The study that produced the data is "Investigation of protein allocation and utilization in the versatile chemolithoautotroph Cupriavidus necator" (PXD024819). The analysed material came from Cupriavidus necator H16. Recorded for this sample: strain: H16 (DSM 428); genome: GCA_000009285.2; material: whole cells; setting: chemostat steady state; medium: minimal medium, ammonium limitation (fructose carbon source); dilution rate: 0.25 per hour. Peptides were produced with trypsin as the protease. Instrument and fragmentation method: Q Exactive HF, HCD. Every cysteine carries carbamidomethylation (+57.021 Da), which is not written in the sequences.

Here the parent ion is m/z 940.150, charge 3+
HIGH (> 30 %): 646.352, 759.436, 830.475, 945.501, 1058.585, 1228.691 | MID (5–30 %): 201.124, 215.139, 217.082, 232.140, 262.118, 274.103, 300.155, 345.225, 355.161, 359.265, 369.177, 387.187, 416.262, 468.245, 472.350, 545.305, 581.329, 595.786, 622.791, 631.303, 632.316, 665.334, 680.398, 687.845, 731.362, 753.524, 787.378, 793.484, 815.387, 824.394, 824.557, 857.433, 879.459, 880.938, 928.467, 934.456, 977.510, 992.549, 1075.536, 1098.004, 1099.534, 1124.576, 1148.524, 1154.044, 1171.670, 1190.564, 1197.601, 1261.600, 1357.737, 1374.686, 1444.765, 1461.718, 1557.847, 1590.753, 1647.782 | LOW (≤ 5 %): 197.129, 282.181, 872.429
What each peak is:
232.140,y2
345.225,y3
416.262,y4
545.305,y5
646.352,y6
759.436,y7
830.475,y8
945.501,y9
1058.585,y10
1171.670,y11
1228.691,y12
1357.737,y13
1444.765,y14
1557.847,y15
215.139,b2
632.316,b5
857.433,b7
928.467,b8
1075.536,b9
1190.564,b10
595.786,b10++
1261.600,b11
631.303,b11++
1374.686,b12
687.845,b12++
1461.718,b13
731.362,b13++
1590.753,b14
1647.782,b15
824.394,b15++
880.938,b16++
197.129,b2-H2O
1197.601,b11-CH4SO
622.791,b11-NH3++
815.387,b15-H2O++
872.429,b16-NH3++
201.124,internal LS
217.082,internal SE
274.103,internal SEG
300.155,internal N(deam)AL
387.187,internal N(deam)ALS
Interpretation: LTM(ox)NRPQAFN(deam)ALSEGLLDALTEALGR, 0.99
Backbone bonds with an ion: 20 of 25; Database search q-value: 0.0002; From protein: Enoyl-CoA hydratase domain-containing protein 3, mitochondrial (H16_A0810, Q0KDG4); Neutral mass: 2817.428 Da; Order taken from the database: L1-T2, M3-R5, P6-Q7, G25-R26